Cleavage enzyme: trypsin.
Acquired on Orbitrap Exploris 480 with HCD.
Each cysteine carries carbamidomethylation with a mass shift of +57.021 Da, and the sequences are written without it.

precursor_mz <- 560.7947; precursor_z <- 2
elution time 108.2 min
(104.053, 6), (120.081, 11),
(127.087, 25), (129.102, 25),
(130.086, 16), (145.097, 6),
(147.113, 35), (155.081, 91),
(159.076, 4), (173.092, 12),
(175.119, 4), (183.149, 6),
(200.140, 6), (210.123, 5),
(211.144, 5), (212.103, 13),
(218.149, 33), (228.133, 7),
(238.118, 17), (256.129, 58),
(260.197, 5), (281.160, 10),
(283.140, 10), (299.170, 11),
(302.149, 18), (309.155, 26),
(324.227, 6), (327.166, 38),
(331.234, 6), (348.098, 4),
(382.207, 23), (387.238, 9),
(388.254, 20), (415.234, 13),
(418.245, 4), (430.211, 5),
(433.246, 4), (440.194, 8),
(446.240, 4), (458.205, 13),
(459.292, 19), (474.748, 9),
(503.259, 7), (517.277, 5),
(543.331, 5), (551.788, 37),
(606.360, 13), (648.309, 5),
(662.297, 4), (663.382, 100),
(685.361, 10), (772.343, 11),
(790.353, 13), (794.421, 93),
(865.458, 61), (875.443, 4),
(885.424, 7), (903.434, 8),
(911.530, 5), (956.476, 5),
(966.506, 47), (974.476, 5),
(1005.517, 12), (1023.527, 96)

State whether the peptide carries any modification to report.
No, none to report.

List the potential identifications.
PGTAMGFAGLAK - near certain, 99%

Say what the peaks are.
[(147.11, "y_1"), (218.15, "y_2"), (331.23, "y_3"), (388.25, "y_4"), (459.29, "y_5"), (606.36, "y_6"), (663.38, "y_7"), (794.42, "y_8"), (865.46, "y_9"), (966.51, "y_10"), (1023.53, "y_11"), (155.08, "b_2"), (256.13, "b_3"), (327.17, "b_4"), (458.21, "b_5"), (662.30, "b_7"), (790.35, "b_9"), (903.43, "b_10"), (974.48, "b_11"), (129.10, "y_1-H2O"), (130.09, "y_1-NH3"), (200.14, "y_2-H2O"), (474.75, "y_10-H2O++"), (1005.52, "y_11-H2O"), (503.26, "y_11-H2O++"), (238.12, "b_3-H2O"), (309.16, "b_4-H2O"), (440.19, "b_5-H2O"), (772.34, "b_9-H2O"), (885.42, "b_10-H2O"), (127.09, "a_2"), (228.13, "a_3"), (299.17, "a_4"), (430.21, "a_5"), (875.44, "a_10"), (551.79, "precursor-H2O++"), (145.10, "TA-CO internal"), (159.08, "GT internal"), (173.09, "TA internal"), (104.05, "imm. M"), (120.08, "imm. F")]

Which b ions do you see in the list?
b2, b3, b4, b5, b7, b9, b10 and b11.